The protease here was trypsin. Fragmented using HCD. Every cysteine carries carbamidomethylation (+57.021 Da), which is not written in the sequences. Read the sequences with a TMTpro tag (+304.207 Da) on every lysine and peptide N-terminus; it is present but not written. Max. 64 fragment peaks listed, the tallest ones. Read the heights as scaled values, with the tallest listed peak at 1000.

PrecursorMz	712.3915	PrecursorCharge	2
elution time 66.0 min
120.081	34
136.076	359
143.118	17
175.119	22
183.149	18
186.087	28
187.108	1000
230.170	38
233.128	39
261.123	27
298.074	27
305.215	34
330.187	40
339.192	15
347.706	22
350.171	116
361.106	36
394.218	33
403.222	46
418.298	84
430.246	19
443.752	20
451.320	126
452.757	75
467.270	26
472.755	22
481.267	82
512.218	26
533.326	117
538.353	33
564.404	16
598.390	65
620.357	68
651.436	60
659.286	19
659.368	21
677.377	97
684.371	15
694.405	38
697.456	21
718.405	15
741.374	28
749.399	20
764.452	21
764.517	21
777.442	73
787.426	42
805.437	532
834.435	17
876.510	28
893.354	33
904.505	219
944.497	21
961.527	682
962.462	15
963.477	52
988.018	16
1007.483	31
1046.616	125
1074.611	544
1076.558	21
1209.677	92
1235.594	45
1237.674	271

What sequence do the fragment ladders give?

The 2+ precursor at m/z 712.3915 corresponds to a neutral mass of 1422.768 Da.

b ions in order from the N-terminus, measured from a proton (1.007):
b1 418.298: +417.291 = L/I with the terminal +304.21
b2 533.326: +115.028 = D
b3 620.357: +87.031 = S
b4 677.377: +57.020 = G
b5 805.437: +128.060 = Q
b6 904.505: +99.068 = V
b7 961.527: +57.022 = G
b8 1074.611: +113.084 = L/I
b9 1237.674: +163.063 = Y
From the last b ion up to MH+ less water: 168.09 = tentatively A + P, order unknown

So far the sequence reads LDSGQVGLY[gap 168.09], with masses in place of the unread parts. Leu and Ile weigh the same, so both are written L.

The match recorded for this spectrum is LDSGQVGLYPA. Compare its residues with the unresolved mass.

168.09: PA, 168.090 by calculation
Whole peptide: calculated 1422.768 Da, measured 1422.768.

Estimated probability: 99%
Annotation:
* 187.108 = y2
* 961.527 = b7
* 1074.611 = b8
* 805.437 = b5
* 136.076 = immonium Y
* 1237.674 = b9
* 904.505 = b6
* 1046.616 = a8
* 533.326 = b2
* 350.171 = y3
* 677.377 = b4
* 1209.677 = a9
* 418.298 = b1
* 777.442 = a5
* 620.357 = b3
* 787.426 = b5-18
* 233.128 = int YP-28
* 305.215 = cleaved tag
* 876.510 = a6
* 186.087 = int GQ
* 261.123 = int YP
* 944.497 = b7-17
* 659.368 = b4-18